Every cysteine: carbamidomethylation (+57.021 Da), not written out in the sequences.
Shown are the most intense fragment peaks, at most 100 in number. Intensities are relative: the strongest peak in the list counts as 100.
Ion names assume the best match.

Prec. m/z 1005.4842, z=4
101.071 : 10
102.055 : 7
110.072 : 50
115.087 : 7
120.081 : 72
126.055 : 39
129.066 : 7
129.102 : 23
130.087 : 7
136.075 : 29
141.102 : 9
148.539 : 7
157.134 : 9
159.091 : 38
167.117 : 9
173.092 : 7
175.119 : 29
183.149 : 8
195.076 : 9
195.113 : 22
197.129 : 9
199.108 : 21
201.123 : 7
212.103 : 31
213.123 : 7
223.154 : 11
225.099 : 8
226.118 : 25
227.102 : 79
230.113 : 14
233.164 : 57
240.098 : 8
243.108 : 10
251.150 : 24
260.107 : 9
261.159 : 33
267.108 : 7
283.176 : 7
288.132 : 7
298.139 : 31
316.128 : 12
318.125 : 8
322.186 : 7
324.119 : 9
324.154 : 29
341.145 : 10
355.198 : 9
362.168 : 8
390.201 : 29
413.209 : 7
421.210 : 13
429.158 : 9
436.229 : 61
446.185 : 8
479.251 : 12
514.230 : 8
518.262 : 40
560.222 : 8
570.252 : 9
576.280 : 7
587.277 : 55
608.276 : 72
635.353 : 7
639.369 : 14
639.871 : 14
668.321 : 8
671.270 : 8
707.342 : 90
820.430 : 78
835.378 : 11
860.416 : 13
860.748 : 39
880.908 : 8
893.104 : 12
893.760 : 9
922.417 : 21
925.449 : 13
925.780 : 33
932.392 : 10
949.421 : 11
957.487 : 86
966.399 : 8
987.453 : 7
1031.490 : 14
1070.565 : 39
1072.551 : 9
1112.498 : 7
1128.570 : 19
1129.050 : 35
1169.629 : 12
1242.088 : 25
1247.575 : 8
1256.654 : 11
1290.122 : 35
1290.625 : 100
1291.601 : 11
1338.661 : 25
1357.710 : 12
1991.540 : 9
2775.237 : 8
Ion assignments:
mz,ion
175.119,y1
322.186,y2
436.229,y3
608.276,y5
707.342,y6
820.430,y7
957.487,y8
479.251,y8++
1070.565,y9
1169.629,y10
1256.654,y11
1357.710,y12
1290.122,y22++
860.416,y22+++
1338.661,y23++
261.159,b2
390.201,b3
576.280,b4
835.378,b6
949.421,b7
932.392,b7-NH3
233.164,a2
167.117,internal-PP-CO
195.113,internal-PP
199.108,internal-PT
212.103,internal-NP
223.154,internal-LH-CO
227.102,internal-PE
230.113,internal-QT
243.108,internal-QN
251.150,internal-LH
260.107,internal-MQ
288.132,internal-TW
298.139,internal-PEA
316.128,internal-EW
318.125,internal-WM
324.154,internal-PPE
341.145,internal-NPE
421.210,internal-PPPE
446.185,internal-WMQ
514.230,internal-EPTW
518.262,internal-PPPPE
101.071,imm Q
102.055,imm E
110.072,imm H
120.081,imm F
159.091,imm W
1290.625,y22++ 13C
Possible peptides:
1. FLEWMQNPEAPPPPEPTWEEQQTSVLHLVGDNFR | 99%
Modifications: none
Chemical formula: C183H264N46O55S
Calculated monoisotopic mass: 4017.8996 Da
Error: +2.0 ppm
Observed mass: 4017.908 Da
Order not shown by the fragments: F1-L2, M5-Q6, P8-P11, P13-Q22, G30-D31

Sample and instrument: Species sampled: Homo sapiens. Sample conditions: material: fibroblast cells; treatment: interleukin 1-beta; extract: nuclear protein fraction; method: data-dependent LC-MS/MS, Q Exactive, label-free. Cleavage enzyme: trypsin. MS/MS fragmentation: HCD.